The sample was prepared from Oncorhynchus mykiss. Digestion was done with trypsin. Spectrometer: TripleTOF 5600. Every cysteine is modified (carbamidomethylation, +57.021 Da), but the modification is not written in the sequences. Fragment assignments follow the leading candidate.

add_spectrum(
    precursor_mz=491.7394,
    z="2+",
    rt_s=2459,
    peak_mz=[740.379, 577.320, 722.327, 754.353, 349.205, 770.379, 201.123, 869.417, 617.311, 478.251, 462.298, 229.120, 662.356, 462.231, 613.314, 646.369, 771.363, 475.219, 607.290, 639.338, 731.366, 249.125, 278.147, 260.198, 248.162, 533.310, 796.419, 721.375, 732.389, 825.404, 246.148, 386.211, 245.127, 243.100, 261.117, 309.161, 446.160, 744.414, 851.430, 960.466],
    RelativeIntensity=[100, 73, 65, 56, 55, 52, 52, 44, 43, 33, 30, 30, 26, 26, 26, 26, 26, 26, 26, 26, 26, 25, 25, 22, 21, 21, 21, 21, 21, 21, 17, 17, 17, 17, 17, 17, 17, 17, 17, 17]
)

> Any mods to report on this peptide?
Yes, the peptide carries acetylation on the N-terminus.

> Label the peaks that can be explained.
y2 +TK: 248.162
y3 +T: 349.205
y4 +L: 462.298
y5 +D: 577.320
y6 +Y: 740.379
y7 +E: 869.417
b2 +[Acetyl]-AE: 243.100
y7-H2O: 851.430

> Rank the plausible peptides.
- [Acetyl]-AEYDLTTK	0.99

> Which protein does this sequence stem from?
Eukaryotic translation initiation factor 3 subunit E (IF36, C1BGN3), residues 2 to 9; it is shared, with other genes numbering 3.